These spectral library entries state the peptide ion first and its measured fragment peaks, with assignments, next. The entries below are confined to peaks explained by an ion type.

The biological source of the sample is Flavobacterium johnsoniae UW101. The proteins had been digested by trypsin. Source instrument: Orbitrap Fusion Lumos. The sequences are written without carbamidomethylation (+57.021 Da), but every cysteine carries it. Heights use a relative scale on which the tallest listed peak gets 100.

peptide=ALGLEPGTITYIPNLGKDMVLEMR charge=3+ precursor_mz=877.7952
157.132 17 a2
185.127 19 b2
238.117 8 PGT-H2O internal
242.149 33 b3
256.128 14 PGT internal
300.154 8 GLE internal
306.158 10 y2
325.185 7 IPN internal
369.211 9 PGTI internal
378.200 6 ITY internal
630.316 6 y5-NH3
633.321 9 PGTITY internal
701.858 12 y12^2
702.359 13 y12^2 13C
778.390 20 y6
893.415 6 y7
1021.515 6 y8
1074.551 6 y19^2
1078.531 16 y9
1305.649 6 y11
1385.687 13 y12-NH3
1402.706 100 y12
1515.787 14 y13
1678.842 11 y14
1779.894 6 y15
1780.898 8 y15 13C
Confidence: very strong

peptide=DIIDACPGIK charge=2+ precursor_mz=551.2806
129.102 9 y1-H2O
133.042 3 imm. C(cam)
147.112 5 y1
155.081 3 PG internal
171.112 5 GI internal
201.122 100 a2
229.117 35 b2
268.165 9 PGI internal
317.218 3 y3
347.099 3 DAC internal
414.270 49 y4
574.299 8 y5
645.336 22 y6
760.363 49 y7
873.447 41 y8
Confidence: very strong